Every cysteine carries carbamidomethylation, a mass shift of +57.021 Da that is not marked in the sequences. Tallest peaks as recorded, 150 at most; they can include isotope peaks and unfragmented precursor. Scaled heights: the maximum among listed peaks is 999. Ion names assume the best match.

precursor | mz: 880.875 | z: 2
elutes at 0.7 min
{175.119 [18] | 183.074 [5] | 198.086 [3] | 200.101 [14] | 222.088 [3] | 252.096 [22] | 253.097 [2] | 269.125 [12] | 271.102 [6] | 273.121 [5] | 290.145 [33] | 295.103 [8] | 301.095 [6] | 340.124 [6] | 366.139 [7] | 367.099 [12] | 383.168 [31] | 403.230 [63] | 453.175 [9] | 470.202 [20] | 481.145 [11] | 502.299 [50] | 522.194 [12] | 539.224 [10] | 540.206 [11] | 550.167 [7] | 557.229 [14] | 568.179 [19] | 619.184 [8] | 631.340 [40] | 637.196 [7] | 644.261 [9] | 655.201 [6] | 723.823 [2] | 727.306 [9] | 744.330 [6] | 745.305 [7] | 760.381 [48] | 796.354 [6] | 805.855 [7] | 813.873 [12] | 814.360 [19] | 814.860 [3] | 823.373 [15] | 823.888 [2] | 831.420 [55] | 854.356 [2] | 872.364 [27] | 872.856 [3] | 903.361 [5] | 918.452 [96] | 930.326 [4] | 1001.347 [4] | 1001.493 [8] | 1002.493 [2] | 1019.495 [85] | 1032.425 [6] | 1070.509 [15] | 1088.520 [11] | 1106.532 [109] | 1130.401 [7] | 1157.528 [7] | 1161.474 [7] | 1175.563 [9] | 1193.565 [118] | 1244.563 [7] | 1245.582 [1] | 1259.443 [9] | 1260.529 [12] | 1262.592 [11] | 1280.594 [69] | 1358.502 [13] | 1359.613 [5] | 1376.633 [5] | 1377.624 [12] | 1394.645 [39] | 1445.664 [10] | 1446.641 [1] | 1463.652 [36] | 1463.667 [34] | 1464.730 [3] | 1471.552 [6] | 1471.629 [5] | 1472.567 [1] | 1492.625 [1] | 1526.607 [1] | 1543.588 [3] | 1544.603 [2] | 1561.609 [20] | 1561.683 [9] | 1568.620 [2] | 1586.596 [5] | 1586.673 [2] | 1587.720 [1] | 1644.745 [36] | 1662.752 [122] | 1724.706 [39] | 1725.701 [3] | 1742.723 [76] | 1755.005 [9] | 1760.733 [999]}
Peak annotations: precursor+ at 1760.733 | y11+ at 1193.565 | y10+ at 1106.532 | y8+ at 918.452 | y9+ at 1019.495 | y12+ at 1280.594 | y3+ at 403.230 | y7+ at 831.420 | y4+ at 502.299 | y6+ at 760.381 | y5+ at 631.340 | y13+ at 1394.645 | y14-H3PO4+ at 1463.667 | y2+ at 290.145 | b4-H3PO4+ at 383.168 | precursor-NH3++ at 872.364 | b5-H3PO4+ at 470.202 | b5+ at 568.179 | y1+ at 175.119 | b6-H3PO4+ at 557.229 | b2+ at 200.101 | b13+ at 1358.502 | y13-NH3+ at 1377.624 | b13-H3PO4+ at 1260.529 | b3+ at 367.099 | b3-H3PO4+ at 269.125 | y12-H2O+ at 1262.592 | b4+ at 481.145 | y10-H2O+ at 1088.520 | y11-H2O+ at 1175.563 | b7-H3PO4+ at 644.261 | b12+ at 1259.443 | y9-H2O+ at 1001.493 | b6-H2O+ at 637.196 | b12-H3PO4+ at 1161.474 | b5-H2O+ at 550.167 | b11+ at 1130.401 | b8-H3PO4+ at 745.305 | y15-H3PO4++ at 796.354 | b11-H3PO4+ at 1032.425 | b6+ at 655.201 | b2-NH3+ at 183.074 | y2-NH3+ at 273.121 | y13-H2O+ at 1376.633 | b9+ at 930.326 | b10+ at 1001.347 | b15-H2O+ at 1568.620 | y9-H2O+ M+1 at 1002.493
Assignment: AQS(+79.97)NSSSTSAEEVLDR
ID confidence: 99%
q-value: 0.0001
Measured neutral mass: 1759.735 Da
Residues the ladder does not order: A1-Q2

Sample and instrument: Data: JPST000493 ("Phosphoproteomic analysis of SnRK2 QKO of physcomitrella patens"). Protein digestion was performed with trypsin. Measurements were performed with TripleTOF 5600 as the instrument.